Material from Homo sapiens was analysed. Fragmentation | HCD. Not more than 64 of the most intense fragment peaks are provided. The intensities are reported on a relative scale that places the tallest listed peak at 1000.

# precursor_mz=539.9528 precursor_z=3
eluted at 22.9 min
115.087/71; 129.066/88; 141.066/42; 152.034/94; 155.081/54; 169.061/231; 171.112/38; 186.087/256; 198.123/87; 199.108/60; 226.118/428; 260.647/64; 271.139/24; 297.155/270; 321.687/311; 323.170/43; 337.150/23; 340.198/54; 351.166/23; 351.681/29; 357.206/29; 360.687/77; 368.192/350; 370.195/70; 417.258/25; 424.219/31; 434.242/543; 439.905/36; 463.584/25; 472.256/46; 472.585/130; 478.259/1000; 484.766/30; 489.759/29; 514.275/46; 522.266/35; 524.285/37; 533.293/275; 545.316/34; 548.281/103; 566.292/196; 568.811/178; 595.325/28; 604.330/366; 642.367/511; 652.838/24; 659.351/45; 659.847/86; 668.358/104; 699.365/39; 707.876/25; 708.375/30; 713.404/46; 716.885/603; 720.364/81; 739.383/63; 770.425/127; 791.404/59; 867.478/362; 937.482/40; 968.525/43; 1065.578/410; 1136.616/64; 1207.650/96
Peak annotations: 417.258 y3 +NRK, 545.316 y4 +Q, 642.367 y5 +P, 321.687 y5 2+, 713.404 y6 +A, 357.206 y6 2+, 770.425 y7 +G, 867.478 y8 +P, 434.242 y8 2+, 968.525 y9 +T, 484.766 y9 2+, 1065.578 y10 +P, 533.293 y10 2+, 1136.616 y11 +A, 568.811 y11 2+, 1207.650 y12 +A, 604.330 y12 2+, 668.358 y13 2+ +Q, 716.885 y14 2+ +P, 478.259 y14 3+, 186.087 b2 +GQ, 524.285 y10-H2O 2+, 595.325 y12-H2O 2+, 659.351 y13-H2O 2+, 659.847 y13-NH3 2+, 707.876 y14-H2O 2+, 708.375 y14-NH3 2+, 169.061 b2-NH3, 129.066 int(GA), 155.081 int(PG), 171.112 int(PT-CO), 198.123 int(QP-CO), 199.108 int(PT), 226.118 int(QP), 271.139 int(QAA), 297.155 int(PQA), 323.170 int(PGAP), 368.192 int(PQAA), 424.219 int(PTPGA), 566.292 int(PQAAPT)
Leading candidate: GQPQAAPTPGAPQNRK - very strong, 99%
Modified residues: none
Source protein: Splicing factor YJU2 (YJU2, Q9BW85)
Protein positions: 278-293
Neutral mass: 1616.837 Da
Stretches of unproven order: G1-Q2, N14-K16